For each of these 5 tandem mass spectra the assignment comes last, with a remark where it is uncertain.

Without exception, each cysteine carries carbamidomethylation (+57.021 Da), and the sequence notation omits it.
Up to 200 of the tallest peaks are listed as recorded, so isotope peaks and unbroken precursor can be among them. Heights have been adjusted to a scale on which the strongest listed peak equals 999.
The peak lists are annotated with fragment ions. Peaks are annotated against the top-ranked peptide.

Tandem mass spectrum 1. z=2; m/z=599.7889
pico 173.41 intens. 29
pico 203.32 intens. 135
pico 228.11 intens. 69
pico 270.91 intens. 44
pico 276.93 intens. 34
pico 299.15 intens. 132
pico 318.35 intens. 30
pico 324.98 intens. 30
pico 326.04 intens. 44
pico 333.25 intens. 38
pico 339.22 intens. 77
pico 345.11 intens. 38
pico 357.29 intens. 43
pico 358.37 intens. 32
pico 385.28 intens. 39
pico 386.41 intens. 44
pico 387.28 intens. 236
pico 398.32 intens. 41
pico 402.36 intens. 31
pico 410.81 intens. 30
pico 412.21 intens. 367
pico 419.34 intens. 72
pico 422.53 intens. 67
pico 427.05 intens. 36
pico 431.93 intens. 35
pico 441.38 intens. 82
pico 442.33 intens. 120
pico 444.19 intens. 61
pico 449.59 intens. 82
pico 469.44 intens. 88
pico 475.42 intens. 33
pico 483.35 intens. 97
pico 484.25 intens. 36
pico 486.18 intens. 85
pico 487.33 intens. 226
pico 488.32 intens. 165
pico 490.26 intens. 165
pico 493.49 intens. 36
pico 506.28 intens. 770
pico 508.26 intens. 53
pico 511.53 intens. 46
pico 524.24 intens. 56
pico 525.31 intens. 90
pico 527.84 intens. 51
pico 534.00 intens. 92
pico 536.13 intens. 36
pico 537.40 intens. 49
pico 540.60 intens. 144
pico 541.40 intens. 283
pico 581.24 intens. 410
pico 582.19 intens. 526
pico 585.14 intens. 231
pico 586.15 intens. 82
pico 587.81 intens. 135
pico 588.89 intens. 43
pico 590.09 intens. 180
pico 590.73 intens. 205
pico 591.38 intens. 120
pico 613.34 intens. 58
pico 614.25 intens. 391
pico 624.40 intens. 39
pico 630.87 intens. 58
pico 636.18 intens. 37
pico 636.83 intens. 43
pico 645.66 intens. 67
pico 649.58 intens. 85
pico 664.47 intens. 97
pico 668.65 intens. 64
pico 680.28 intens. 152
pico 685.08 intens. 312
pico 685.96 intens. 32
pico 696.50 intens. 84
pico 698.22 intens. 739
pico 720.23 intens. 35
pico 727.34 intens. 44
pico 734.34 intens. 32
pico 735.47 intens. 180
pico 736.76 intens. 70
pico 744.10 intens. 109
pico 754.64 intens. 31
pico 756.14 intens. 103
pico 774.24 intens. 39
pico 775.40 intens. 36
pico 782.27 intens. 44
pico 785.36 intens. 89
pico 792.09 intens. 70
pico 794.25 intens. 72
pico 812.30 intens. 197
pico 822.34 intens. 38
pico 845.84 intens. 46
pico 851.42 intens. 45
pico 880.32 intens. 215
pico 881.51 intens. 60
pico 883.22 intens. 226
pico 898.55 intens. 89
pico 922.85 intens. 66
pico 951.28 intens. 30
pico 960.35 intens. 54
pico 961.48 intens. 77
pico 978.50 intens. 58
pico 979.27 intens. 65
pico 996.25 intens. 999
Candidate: no peptide assigned

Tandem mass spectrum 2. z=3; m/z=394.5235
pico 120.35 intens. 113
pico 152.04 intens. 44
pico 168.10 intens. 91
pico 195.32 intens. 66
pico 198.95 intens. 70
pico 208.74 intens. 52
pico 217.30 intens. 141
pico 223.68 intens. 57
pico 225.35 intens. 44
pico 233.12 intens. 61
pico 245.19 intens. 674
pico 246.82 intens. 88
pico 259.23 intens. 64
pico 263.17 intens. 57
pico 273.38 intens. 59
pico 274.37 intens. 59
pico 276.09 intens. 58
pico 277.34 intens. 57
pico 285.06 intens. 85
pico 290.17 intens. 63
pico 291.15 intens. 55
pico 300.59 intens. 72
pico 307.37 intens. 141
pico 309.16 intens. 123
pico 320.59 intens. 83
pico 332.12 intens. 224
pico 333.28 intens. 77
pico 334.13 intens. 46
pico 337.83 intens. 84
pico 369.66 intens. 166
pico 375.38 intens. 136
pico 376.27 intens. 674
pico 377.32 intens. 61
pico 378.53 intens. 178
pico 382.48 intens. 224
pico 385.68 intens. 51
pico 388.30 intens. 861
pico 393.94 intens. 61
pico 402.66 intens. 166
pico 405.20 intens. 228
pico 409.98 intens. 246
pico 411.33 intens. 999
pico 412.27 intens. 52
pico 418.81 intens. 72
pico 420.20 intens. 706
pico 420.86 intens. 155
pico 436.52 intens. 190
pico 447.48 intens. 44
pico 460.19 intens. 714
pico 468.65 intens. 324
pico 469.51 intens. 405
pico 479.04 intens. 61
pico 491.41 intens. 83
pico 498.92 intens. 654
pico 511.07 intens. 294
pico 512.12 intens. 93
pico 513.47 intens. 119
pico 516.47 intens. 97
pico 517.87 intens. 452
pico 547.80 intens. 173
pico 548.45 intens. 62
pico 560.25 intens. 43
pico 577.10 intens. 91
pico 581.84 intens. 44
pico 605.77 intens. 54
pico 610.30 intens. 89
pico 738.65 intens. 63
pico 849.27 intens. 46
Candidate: no peptide assigned

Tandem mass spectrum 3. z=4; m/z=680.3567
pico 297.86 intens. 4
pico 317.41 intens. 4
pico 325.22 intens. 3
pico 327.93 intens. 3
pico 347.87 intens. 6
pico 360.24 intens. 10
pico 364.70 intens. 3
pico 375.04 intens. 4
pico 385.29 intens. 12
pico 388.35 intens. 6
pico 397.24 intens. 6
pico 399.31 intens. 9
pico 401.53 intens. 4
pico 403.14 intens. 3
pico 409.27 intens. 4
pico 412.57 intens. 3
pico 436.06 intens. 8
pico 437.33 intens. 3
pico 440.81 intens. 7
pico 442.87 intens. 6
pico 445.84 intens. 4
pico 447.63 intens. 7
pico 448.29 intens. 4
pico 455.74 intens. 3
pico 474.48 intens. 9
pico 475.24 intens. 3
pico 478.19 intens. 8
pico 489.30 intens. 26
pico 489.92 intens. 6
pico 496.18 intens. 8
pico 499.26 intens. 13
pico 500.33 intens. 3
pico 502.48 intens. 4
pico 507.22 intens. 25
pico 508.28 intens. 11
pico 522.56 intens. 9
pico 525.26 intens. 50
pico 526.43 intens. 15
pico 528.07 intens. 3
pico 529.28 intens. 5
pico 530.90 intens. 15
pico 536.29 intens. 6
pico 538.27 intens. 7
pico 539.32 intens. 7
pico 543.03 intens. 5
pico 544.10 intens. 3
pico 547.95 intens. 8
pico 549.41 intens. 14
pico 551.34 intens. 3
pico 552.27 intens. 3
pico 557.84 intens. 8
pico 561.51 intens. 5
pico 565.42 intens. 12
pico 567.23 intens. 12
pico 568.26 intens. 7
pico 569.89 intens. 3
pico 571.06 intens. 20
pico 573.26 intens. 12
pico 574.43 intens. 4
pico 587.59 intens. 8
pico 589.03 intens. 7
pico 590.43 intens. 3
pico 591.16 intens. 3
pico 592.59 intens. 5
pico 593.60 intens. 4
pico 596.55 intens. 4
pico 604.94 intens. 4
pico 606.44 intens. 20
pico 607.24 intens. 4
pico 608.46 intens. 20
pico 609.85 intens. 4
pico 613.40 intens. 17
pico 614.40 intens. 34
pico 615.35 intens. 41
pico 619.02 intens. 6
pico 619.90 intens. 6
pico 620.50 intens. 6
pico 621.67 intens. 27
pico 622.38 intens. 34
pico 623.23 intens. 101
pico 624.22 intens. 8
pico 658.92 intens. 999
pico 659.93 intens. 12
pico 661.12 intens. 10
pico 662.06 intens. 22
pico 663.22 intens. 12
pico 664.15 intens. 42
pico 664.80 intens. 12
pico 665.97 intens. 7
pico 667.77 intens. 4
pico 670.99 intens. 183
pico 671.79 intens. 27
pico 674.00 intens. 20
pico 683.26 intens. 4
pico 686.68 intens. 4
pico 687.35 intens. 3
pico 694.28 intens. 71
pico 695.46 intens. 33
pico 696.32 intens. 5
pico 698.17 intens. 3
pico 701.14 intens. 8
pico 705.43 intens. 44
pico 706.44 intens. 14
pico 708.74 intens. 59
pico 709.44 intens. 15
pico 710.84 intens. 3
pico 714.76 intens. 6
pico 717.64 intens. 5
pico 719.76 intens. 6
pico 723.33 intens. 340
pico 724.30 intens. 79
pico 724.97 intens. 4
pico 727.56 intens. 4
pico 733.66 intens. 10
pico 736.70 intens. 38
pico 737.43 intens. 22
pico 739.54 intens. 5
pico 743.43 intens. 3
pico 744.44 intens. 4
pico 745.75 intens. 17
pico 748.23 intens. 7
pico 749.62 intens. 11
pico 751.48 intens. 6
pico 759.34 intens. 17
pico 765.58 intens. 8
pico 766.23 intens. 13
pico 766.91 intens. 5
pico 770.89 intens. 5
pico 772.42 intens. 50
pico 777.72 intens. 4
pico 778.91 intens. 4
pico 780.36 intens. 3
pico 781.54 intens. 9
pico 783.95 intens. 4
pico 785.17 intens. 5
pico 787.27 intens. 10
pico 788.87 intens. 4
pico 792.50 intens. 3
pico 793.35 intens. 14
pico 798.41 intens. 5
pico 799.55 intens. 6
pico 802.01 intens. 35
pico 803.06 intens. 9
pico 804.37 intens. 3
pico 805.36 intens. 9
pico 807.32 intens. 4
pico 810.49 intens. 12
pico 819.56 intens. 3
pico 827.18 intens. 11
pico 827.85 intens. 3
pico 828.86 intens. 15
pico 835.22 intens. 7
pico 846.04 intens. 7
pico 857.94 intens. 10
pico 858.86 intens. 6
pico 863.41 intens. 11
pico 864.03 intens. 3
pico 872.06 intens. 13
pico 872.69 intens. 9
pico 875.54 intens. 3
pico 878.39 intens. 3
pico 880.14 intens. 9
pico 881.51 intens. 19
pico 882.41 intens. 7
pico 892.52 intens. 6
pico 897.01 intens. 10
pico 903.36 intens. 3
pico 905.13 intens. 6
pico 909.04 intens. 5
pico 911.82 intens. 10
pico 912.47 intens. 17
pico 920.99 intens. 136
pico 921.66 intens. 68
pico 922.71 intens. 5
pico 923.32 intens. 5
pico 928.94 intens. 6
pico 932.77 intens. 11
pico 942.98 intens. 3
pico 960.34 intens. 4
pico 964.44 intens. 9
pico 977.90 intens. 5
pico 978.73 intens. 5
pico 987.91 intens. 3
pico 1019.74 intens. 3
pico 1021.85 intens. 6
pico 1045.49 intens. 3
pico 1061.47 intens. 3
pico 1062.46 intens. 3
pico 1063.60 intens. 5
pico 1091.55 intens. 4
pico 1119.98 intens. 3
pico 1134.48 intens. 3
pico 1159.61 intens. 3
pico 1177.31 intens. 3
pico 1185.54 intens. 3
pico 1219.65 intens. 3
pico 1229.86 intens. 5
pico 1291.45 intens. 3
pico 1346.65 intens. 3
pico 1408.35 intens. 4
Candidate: not identified

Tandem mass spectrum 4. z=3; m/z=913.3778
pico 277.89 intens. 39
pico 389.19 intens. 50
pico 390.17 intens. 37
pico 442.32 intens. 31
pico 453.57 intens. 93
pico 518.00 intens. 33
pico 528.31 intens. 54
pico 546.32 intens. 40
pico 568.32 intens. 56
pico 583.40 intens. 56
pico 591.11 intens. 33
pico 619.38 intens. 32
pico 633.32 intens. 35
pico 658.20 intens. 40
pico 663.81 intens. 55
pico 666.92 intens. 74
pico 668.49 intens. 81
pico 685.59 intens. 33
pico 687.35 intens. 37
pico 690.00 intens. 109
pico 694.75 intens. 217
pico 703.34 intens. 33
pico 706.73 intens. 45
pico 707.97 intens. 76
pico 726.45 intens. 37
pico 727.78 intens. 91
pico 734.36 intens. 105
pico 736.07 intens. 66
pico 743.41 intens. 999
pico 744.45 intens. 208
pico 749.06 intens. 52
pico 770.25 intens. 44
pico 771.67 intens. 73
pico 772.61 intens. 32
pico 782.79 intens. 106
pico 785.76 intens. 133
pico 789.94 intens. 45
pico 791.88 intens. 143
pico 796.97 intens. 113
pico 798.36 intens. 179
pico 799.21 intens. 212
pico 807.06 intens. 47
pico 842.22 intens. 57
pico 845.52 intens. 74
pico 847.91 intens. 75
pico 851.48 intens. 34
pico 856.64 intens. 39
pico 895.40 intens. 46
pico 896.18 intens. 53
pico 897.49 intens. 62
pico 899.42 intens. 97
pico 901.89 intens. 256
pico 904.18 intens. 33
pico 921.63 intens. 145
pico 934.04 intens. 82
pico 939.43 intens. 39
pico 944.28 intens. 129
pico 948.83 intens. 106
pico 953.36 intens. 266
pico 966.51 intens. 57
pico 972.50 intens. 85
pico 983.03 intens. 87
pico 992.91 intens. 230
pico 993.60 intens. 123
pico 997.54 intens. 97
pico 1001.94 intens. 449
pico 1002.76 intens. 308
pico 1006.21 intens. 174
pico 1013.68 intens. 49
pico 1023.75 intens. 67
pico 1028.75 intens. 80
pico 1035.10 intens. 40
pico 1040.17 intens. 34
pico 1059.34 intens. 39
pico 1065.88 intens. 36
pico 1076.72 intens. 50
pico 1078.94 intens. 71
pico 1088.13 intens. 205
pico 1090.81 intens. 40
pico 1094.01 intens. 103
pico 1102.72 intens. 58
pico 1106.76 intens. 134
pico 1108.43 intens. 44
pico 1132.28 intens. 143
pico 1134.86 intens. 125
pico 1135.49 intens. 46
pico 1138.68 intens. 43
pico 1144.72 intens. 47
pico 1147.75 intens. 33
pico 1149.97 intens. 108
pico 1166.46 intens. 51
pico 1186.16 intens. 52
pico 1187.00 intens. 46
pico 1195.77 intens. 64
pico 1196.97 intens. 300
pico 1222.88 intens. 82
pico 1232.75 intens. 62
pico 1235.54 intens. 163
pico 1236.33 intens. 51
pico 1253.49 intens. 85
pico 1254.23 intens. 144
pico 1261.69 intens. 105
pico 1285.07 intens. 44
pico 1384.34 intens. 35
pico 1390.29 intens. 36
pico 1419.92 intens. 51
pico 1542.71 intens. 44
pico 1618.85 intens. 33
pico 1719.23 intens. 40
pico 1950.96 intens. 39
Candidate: unassigned

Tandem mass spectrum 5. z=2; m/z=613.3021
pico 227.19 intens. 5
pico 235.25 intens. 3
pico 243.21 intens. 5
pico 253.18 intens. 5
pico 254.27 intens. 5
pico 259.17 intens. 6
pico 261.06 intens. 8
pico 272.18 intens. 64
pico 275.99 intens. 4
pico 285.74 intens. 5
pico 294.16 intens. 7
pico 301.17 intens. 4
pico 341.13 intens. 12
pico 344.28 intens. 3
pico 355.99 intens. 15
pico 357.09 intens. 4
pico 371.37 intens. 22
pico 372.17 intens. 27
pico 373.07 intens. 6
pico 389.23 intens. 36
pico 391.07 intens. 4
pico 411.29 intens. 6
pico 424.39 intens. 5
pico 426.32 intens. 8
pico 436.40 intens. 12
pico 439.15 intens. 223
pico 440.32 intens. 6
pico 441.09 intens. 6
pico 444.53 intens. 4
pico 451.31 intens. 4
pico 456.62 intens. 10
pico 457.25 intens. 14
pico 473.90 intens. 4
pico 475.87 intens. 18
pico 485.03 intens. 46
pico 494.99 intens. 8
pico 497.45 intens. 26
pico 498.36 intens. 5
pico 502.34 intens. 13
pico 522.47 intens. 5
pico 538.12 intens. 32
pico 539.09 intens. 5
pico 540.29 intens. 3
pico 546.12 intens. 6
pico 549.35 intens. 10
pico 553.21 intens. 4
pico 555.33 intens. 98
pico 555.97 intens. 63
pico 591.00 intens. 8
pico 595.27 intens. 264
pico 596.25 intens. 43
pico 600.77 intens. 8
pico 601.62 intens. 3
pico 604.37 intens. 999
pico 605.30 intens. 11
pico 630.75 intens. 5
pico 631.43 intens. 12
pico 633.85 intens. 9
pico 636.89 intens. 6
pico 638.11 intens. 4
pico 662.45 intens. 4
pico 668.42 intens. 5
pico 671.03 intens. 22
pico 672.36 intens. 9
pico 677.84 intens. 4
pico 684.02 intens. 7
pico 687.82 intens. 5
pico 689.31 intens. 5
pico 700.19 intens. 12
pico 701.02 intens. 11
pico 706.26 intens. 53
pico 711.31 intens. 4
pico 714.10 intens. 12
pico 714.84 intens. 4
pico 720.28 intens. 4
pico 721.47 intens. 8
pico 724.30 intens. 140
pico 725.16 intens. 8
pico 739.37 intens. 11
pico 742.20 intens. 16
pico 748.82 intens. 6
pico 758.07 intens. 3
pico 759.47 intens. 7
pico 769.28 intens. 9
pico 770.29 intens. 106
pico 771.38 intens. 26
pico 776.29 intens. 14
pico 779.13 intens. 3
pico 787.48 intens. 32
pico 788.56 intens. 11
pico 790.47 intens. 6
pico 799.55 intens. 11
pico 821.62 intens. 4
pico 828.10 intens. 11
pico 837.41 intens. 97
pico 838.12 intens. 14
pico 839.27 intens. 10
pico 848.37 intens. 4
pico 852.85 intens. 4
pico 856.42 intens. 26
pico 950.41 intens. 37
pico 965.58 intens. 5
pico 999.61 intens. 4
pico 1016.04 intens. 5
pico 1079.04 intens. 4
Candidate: unidentified

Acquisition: The study asks which phosphorylation events depend on the kinase TAR1 in Chlamydomonas reinhardtii under photoautotrophic nitrogen-deficient conditions with air containing 5% CO2. Wild type, the tar1-1 mutant and a third line (C1, probably a complemented line) were sampled at 0, 0.5 and 6 h, with four replicates each, for phosphoproteomics. Proteins were digested with trypsin. Spectrometer: LTQ Orbitrap. Fragment masses are of low resolution, good to about 0.5 m/z.